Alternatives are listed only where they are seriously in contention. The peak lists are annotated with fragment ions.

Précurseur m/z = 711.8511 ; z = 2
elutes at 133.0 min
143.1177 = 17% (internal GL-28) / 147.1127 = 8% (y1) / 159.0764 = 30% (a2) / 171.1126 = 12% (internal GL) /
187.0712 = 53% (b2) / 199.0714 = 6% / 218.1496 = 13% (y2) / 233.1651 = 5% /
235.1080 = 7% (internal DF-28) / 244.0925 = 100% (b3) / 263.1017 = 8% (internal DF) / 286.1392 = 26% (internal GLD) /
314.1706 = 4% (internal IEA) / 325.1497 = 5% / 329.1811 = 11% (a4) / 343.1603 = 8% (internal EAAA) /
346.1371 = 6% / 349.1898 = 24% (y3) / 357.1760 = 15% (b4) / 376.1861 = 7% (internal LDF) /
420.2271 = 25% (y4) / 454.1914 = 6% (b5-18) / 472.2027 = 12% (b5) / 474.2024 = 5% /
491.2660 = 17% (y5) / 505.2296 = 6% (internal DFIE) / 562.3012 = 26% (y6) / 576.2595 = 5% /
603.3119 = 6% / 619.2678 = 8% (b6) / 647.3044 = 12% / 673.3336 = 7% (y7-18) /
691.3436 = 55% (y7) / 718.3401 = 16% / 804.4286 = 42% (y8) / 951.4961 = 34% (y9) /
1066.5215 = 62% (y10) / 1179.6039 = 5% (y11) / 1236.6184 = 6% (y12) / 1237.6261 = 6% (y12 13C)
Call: DAGLDFIEAAAMAK
Assignment confidence: 0.99
Calculated mass: 1421.6861 Da | Cleavages seen: 12 of 13 | Species: Bdellovibrio bacteriovorus

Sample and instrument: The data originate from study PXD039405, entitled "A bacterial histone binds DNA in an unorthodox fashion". Recorded for this sample: organism: Bdellovibrio bacteriovorus; material: cells; extract: whole cell extract; method: Q Exactive, HCD, 120 min gradient. Proteins were digested with trypsin. Fragmented using HCD.